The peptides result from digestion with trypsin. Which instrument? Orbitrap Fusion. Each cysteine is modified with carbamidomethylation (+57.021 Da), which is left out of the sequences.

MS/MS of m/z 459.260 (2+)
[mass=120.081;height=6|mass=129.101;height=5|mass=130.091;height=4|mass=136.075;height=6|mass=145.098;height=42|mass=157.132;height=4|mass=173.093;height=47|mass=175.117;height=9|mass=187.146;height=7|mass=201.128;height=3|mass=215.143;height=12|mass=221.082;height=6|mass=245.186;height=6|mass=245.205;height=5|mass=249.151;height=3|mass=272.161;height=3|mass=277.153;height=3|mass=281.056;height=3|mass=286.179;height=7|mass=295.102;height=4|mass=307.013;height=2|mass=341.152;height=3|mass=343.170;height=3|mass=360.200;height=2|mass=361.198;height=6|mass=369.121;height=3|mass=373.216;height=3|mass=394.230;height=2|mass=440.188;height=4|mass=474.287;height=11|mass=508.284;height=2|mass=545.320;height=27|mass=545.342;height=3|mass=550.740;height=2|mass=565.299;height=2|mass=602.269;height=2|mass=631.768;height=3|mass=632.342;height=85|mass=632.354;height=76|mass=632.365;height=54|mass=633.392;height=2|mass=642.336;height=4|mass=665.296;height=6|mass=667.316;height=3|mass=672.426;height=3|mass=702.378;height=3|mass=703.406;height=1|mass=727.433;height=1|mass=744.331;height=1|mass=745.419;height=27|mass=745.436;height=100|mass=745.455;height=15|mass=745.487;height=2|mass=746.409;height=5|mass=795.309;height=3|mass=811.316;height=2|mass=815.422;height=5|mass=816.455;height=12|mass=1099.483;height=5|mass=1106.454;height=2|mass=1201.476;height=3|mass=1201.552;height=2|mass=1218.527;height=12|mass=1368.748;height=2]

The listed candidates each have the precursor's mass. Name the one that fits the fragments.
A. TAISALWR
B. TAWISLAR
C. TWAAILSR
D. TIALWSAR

A = TAISALWR.

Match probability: 0.99
Fragment annotation:
- a(2), 145.098
- b(2), 173.093
- y(1), 175.117
- internal-AIS, 272.161
- b(3), 286.179
- y(2), 361.198
- b(4), 373.216
- y(3), 474.287
- y(4), 545.320
- y(5), 632.354
- y(6)-H2O, 727.433
- y(6), 745.436